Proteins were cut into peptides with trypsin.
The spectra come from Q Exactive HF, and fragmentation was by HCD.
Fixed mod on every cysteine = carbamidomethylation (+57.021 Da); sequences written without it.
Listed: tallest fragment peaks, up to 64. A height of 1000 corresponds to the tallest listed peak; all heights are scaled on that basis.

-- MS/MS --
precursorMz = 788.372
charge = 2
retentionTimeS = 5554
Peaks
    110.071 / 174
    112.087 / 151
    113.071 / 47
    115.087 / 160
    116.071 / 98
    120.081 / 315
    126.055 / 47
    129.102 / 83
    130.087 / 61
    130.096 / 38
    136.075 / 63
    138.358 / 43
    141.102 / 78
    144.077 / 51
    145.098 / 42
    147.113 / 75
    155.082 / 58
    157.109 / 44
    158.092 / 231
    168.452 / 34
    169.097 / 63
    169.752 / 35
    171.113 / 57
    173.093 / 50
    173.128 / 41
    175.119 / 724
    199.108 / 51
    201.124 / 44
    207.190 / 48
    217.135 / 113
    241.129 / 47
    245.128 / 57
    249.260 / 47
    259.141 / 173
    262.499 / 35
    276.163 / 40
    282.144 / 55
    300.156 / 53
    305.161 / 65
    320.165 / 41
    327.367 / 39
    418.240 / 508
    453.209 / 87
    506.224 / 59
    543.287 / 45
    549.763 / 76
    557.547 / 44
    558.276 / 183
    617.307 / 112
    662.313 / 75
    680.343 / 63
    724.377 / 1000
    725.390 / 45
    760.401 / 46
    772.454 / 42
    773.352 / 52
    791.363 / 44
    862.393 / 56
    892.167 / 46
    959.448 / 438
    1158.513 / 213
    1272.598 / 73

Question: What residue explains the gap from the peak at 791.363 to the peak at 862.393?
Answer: The step is 71.030; alanine (A) has residue mass 71.037 and matches it.

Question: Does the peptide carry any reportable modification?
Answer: Nope.

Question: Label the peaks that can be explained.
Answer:
175.12,y(1)+ +R
276.16,y(2)+ +T
418.24,y(4)+ +AA
662.31,y(6)+ +ED
791.36,y(7)+ +E
862.39,y(8)+ +A
959.45,y(9)+ +P
558.28,y(10)++ +R
245.13,b(2)+ +FP
617.31,b(5)+ +TDR
1158.51,b(10)+
157.11,y(1)-H2O+
158.09,y(1)-NH3+
259.14,y(2)-NH3+
773.35,y(7)-H2O+
549.76,y(10)-NH3++
217.14,a(2)+
141.10,int PA-CO
145.10,int AT-CO
155.08,int AT-H2O
169.10,int PA
171.11,int PT-CO
173.09,int AT
199.11,int PT
112.09,Imm-R-NH3
120.08,Imm-F

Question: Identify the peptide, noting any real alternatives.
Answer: FPTDRPAEEDAATR
ID confidence: 0.99
Also possible: none

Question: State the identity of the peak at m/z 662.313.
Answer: What appears at m/z 662.313 is y(6)+, namely the last 6 residues (EDAATR), charge 1+.

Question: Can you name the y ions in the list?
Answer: y1, y2, y4, y6, y7, y8, y9 and y10.

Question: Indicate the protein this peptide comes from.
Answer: EFHB C-terminal EF-hand domain-containing protein (CHLRE_18g749947v5, A0A2K3CNK8), residues 150 to 163.